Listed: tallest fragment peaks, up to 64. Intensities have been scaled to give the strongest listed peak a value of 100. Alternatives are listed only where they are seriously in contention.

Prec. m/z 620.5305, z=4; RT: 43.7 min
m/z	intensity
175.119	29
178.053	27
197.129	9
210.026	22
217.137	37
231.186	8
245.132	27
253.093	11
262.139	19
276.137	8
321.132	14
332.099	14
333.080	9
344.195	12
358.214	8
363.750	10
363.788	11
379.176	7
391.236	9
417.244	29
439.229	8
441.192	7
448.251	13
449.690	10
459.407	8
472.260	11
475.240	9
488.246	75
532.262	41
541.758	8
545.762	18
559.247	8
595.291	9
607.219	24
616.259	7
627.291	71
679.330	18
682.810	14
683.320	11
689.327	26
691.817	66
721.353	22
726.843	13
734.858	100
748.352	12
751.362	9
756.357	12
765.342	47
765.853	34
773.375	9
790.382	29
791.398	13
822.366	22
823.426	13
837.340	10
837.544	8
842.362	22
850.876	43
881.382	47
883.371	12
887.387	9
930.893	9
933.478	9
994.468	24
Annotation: 175.119 -> y1, 276.137 -> b2, 332.099 -> int. C[Carbamidomethyl]GN, 344.195 -> int. PVF, 417.244 -> y3, 472.260 -> b4, 488.246 -> y8^2, 532.262 -> y4, 545.762 -> y9^2, 627.291 -> y10^2, 682.810 -> y11-18^2, 691.817 -> y11^2, 748.352 -> y6, 765.342 -> y12^2, 822.366 -> y13^2, 842.362 -> y14-17^2, 850.876 -> y14^2, 930.893 -> b15^2
What it could be:
* M[Oxidation]KPVFC[Carbamidomethyl]GNFEYDARESDLER | 0.99
Modified residues: oxidation on M1 and carbamidomethylation on C6
Formula: C106H159N29O36S2
Mass error: -0.6 ppm
Intensity explained: 41%
Backbone bonds with an ion: 14 of 19
Neutral mass: 2478.093 Da

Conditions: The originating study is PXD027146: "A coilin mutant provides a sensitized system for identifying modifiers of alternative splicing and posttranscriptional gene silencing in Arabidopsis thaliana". The sample under study is from Arabidopsis thaliana. Immunoprecipitation-mass spectrometry was used to find proteins that interact with coilin in Arabidopsis. Transgenic seedlings expressing epitope-tagged coilin (coilin-FLAG, FLAG-coilin or coilin-mRed) were used as bait, with anti-FLAG or RFP-trap pull-downs. Recorded for this sample: strain: Col-0; material: seedlings; time: 2 weeks old. Proteins were proteolysed with trypsin. Run on Q Exactive, fragmented with HCD.